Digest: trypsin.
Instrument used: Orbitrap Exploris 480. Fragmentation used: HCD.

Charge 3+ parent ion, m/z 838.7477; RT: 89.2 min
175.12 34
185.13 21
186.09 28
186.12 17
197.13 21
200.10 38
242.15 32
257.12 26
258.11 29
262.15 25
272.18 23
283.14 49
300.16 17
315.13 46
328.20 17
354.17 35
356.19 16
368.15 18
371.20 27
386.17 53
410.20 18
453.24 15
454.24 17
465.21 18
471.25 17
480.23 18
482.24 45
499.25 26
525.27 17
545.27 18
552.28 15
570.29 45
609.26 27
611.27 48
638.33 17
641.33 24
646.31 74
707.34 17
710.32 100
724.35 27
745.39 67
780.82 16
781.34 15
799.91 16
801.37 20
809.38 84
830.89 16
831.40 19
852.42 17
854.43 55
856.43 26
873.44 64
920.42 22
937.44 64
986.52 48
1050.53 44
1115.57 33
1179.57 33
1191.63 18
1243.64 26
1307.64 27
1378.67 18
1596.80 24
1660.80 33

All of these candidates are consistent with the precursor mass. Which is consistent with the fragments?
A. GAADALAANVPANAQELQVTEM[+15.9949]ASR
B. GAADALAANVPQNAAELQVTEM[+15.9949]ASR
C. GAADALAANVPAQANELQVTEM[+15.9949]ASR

A fits best. Matched fragment ions of the b and y series: 20 for A, 18 for B and 18 for C.

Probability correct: 99%
Annotated peaks:
mz,ion
175.12,y1
185.13,int AL
186.09,int AN
197.13,int VP
200.10,b3
242.15,int LQ
257.12,int AAN
258.11,int QE
262.15,y2
283.14,int PAN
315.13,b4
356.19,int AANV
368.15,b5-H2O
386.17,b5
471.25,a6
480.23,y4
482.24,int PANAQ
499.25,b6
545.27,y5-CH4SO
552.28,b7-H2O
570.29,b7
609.26,y5
611.27,int PANAQE
641.33,b8
646.31,y6-CH4SO
710.32,y6
745.39,y7-CH4SO
809.38,y7
830.89,y15++
831.40,y15++ isotope
854.43,b10
873.44,y8-CH4SO
920.42,y8-NH3
937.44,y8
1050.53,y9
1115.57,y10-CH4SO
1179.57,y10
1307.64,y11
1378.67,y12
1596.80,y15-CH4SO
1660.80,y15